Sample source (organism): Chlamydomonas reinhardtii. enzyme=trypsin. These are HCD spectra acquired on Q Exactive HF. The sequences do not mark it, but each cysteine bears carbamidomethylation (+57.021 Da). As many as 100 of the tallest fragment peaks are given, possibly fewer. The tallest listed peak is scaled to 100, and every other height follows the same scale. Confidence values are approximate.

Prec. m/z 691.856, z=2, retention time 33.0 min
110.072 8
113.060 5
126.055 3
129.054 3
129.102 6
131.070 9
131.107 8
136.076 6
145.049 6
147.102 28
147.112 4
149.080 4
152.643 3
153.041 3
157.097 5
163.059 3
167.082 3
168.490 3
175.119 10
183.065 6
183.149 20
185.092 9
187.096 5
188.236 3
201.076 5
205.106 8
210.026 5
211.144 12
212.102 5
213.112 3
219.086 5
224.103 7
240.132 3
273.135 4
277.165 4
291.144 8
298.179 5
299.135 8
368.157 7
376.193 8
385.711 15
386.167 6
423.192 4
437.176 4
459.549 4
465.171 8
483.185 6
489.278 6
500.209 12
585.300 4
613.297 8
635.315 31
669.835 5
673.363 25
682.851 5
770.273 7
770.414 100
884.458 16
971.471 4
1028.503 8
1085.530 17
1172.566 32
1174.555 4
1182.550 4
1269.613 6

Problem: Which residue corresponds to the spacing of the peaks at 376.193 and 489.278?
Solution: The distance between the peaks is 113.085, which fits the residue mass of leucine or isoleucine (L/I), 113.084.

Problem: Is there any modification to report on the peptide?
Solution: No, there is none to report.

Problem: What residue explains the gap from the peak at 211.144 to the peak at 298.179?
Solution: Peak-to-peak difference 87.035; matches serine (S), residue mass 87.032.

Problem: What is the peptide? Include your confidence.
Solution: LPSGGSNPPSLGGSR, probability 0.99

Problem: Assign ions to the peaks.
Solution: y8 at 770.414, y13 at 1172.566, y14(2+) at 635.315, y7 at 673.363, a2 at 183.149, y12 at 1085.530, y9 at 884.458, y8(2+) at 385.711, int. PSGGSN at 500.209, b2 at 211.144, y1 at 175.119, int. PS at 185.092, y4 at 376.193, y11 at 1028.503, b7 at 613.297, int. SNP at 299.135, y14 at 1269.613, int. PSGGS at 386.167, y5 at 489.278, int. PS-CO at 157.097, precursor-H2O(2+) at 682.851, b3 at 298.179, int. NP at 212.102, a7 at 585.300, int. PS-H2O at 167.082

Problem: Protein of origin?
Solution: Coiled-coil domain-containing protein 39 (CCDC39, A8IQE0), residues 840 to 854; number of other genes with the same peptide: 1.

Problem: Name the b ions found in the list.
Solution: b2, b3 and b7.

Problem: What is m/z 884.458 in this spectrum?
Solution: The signal at m/z 884.458 corresponds to y9, namely the last 9 residues (NPPSLGGSR), charge 1+.

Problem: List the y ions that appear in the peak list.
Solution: y1, y4, y5, y7, y8, y9, y11, y12, y13 and y14.